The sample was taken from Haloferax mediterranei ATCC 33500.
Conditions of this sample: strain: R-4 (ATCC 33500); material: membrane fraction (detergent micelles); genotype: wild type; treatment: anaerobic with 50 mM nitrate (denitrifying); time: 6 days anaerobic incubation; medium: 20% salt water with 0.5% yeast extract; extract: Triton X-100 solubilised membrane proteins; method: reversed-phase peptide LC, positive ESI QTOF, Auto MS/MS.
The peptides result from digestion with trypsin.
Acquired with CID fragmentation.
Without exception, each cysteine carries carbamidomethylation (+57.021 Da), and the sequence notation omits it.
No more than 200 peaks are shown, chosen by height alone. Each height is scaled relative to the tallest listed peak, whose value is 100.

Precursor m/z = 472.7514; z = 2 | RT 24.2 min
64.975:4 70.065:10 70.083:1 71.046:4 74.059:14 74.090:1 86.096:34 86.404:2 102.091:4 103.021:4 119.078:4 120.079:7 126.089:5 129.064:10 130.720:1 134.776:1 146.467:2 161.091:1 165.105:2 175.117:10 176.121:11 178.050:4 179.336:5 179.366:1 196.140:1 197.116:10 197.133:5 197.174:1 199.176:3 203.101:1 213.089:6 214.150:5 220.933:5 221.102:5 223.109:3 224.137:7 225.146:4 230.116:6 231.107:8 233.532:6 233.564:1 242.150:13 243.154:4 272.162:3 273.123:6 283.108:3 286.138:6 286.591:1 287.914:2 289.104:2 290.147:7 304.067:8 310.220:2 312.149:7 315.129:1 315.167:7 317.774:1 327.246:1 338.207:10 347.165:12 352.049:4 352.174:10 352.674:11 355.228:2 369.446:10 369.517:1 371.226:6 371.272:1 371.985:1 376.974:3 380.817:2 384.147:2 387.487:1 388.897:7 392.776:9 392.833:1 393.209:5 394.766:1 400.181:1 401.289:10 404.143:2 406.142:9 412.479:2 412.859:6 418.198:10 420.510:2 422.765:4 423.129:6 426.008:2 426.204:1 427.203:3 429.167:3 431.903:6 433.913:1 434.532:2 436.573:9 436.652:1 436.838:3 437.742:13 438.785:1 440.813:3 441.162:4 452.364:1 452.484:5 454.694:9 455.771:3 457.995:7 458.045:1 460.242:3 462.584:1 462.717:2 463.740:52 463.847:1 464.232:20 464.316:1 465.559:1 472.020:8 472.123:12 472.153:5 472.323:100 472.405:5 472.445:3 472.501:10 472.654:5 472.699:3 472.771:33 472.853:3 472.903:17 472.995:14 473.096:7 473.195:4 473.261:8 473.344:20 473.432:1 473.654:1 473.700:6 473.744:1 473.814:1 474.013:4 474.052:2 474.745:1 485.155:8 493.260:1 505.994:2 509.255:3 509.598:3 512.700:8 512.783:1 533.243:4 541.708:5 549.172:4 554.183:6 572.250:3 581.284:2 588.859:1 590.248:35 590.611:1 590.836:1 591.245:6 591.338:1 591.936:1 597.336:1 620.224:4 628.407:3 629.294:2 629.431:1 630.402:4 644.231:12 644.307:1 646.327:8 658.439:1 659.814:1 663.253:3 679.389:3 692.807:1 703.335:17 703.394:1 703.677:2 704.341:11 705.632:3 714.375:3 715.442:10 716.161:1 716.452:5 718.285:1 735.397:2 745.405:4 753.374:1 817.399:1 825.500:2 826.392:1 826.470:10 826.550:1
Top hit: QLIGDAGDR [90%]
Mods: none; Formula: C38H65N13O15; Error: +16.9 ppm; Explained intensity: 25%; Cleavages seen: 6 of 8; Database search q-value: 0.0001; From protein: 3-ketoacyl-CoA thiolase (phaAa, I3R3D1); Protein positions: 348-356; Organism: Haloferax mediterranei; Neutral mass: 943.488 Da
Peak identities:
mz,ion
86.096,immonium L/I
175.117,y(1)
214.150,a(2)
224.137,b(2)-H2O
242.150,b(2)
243.154,b(2) iso1
273.123,y(2)-NH3
286.138,int IGD
290.147,y(2)
338.207,b(3)-NH3
347.165,y(3)
352.174,y(7) 2+
355.228,b(3)
418.198,y(4)
463.740,p-H2O 2+
464.232,p-NH3 2+
572.250,y(6)-H2O
581.284,b(6)-NH3
590.248,y(6)
703.335,y(7)
704.341,y(7) iso1